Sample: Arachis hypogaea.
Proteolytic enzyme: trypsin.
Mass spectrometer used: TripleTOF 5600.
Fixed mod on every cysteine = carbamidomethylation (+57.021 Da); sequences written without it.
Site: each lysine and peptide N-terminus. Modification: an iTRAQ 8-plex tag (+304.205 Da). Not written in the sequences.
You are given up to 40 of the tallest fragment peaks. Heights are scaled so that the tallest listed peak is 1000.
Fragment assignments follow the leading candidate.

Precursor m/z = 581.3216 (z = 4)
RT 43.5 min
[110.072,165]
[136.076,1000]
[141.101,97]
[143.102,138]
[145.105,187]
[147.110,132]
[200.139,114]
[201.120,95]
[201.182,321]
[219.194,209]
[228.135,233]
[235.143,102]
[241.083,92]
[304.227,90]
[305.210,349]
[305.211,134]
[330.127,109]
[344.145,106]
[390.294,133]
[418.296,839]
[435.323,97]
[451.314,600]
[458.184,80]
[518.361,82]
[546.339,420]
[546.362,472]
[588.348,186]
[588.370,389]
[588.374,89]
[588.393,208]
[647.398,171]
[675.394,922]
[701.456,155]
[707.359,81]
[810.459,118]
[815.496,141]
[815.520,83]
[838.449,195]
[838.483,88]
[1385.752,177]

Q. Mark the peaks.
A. 110.072 immonium H; 136.076 immonium Y; 200.139 IN-CO internal; 228.135 IN internal; 305.210 intact tag; 330.127 VDD internal; 344.145 DDI internal; 390.294 a1; 418.296 b1; 451.314 y1; 458.184 DDIN internal; 518.361 a2; 546.362 b2; 588.374 y2; 647.398 a3; 675.394 b3; 701.456 y3; 810.459 a4; 815.496 y4; 838.449 b4; 1385.752 y9

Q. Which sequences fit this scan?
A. LQEYVDDINLNIHK, probability 99%

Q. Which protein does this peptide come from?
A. Acetylornithine deacetylase (Ahy_B05g079769, A0A444ZAW8), residues 306 to 319.

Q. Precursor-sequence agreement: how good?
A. Calculated m/z 581.3283 implies an error of -11.5 ppm.